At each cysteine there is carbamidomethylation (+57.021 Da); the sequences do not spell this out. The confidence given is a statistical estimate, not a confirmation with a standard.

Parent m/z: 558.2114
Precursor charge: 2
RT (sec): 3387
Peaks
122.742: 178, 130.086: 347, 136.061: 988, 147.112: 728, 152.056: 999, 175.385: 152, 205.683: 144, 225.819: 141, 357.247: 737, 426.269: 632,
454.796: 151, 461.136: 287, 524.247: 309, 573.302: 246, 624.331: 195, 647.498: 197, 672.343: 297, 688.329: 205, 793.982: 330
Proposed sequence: (pyro)-QSM(ox)DMS(ph)PIK (prob. 70%); or (pyro)-QSMDM(ox)S(ph)PIK (prob. 30%)
Protein match: ATP-dependent RNA helicase DHX8 (DHX8, Q14562); Location: 455-463; Protein's organism: Homo sapiens; Measured neutral mass: 1114.408 Da
Fragment matches (best match):
130.086 → y1-NH3
147.112 → y1
357.247 → y3
426.269 → y4-H3PO4
461.136 → b4
524.247 → y4
672.343 → y6-H3PO4

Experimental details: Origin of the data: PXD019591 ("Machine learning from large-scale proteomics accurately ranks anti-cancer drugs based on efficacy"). The material is from Homo sapiens. Recorded for this sample: material: cancer cell line. The peptides come from proteins digested with trypsin. Source instrument: Q Exactive Plus.